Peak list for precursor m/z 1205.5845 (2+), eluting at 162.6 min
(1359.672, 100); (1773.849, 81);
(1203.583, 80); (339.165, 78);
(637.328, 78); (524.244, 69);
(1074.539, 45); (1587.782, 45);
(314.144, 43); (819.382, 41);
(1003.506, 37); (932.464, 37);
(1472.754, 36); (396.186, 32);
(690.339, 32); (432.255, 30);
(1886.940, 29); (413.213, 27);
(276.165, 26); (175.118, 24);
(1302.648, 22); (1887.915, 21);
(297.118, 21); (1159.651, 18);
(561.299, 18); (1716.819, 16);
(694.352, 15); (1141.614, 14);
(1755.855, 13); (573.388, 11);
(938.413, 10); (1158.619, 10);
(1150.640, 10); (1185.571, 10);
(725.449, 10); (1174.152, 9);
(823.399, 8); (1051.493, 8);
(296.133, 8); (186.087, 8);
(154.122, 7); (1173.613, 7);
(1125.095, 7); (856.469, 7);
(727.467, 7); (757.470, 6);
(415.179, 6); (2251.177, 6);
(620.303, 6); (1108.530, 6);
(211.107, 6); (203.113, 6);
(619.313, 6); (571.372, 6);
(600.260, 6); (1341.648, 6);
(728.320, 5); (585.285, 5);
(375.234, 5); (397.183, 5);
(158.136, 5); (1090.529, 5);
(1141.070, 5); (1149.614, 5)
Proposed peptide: [Gln->pyro-Glu]-QVQGQLGEDLGVEAALEEEGVTR
Est. probability: 0.99
Alternative assignments: none
Molecular formula: C101H164N28O40; Backbone bonds with an ion: 21 of 22
Marked peaks: y1 (175.118), y2 (276.165), y3 (375.234), y4 (432.255), y5 (561.299), y6 (690.339), y7 (819.382), y8 (932.464), y9 (1003.506), y10 (1074.539), y11 (1203.583), y12 (1302.648), y13 (1359.672), y14 (1472.754), y15 (1587.782), y16 (1716.819), y17 (1773.849), y18 (1886.940), b2 (211.107), b3 (339.165), b4 (396.186), b5 (524.244), b6 (637.328), b7 (694.352), b8 (823.399), b9 (938.413), b10 (1051.493), b11 (1108.530), y11-H2O (1185.571), y13-H2O (1341.648), y22-H2O++ (1141.070), b6-H2O (619.313), b6-NH3 (620.303), internal QG (186.087), internal QGQ (314.144), internal VQGQ (413.213), internal LGED (415.179)

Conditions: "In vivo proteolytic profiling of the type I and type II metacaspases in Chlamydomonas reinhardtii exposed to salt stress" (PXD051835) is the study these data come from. Source organism: Chlamydomonas reinhardtii. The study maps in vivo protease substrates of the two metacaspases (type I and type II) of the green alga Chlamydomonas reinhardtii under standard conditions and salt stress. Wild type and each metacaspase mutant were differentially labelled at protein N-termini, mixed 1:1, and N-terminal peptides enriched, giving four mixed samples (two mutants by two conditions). Experimental condition: material: cells; extract: N-terminal peptides enriched by strong cation exchange; mix: wild type (light label) and metacaspase mutant (heavy label). The protein sample was treated with trypsin for digestion. The fragmentation method was HCD, and the measurements were made on Q Exactive HF.